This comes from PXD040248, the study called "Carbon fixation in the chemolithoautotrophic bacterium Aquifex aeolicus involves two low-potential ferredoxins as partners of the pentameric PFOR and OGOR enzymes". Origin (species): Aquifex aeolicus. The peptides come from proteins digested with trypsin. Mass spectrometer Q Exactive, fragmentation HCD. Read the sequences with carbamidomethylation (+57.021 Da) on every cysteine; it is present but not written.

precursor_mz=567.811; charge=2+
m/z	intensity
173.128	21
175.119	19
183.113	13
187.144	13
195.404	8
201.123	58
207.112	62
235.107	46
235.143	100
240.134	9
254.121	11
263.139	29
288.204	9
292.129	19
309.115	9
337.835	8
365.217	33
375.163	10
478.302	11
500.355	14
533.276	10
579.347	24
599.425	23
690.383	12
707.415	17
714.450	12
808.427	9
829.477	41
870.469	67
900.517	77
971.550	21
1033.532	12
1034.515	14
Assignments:
175.119,y1
207.112,a2
235.107,b2
288.204,y2
500.355,y4
599.425,y5
714.450,y6
829.477,y7
900.517,y8
971.550,y9
Candidates:
1. YAAN[+0.9840]DVIVLR | 99%
PTMs: deamidation on N4
Chemical formula: C51H83N13O16
Calculated mass: 1133.6081 Da
Matched intensity: 39%
Bond coverage: 8 of 9
From protein: DNA polymerase I (polA, O67779)
Species: Aquifex aeolicus